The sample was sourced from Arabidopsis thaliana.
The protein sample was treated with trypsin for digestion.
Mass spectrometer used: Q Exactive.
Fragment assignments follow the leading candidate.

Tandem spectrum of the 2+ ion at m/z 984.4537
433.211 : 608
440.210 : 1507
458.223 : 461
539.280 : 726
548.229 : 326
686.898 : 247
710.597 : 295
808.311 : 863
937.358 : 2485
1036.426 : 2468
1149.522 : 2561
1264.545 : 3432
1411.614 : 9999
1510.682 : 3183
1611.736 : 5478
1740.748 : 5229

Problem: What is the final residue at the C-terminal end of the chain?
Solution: Arginine, written R.

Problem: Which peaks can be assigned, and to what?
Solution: y11 (1411.61); y13 (1611.74); y14 (1740.75); y10 (1264.55); y12 (1510.68); y9 (1149.52); y7 (937.36); y8 (1036.43); b4-H2O (440.21); y6 (808.31); b5-H2O (539.28); y3 (433.21); b4 (458.22); y4 (548.23)

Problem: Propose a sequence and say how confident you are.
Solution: NIETVFDLVEMEDEER
Match confidence: 0.99

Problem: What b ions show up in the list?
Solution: b4.

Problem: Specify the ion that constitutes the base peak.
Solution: m/z 1411.614 is due to y11, that is, the last 11 residues (FDLVEMEDEER), charge 1+.

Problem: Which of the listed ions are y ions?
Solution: y3, y4, y6, y7, y8, y9, y10, y11, y12, y13 and y14.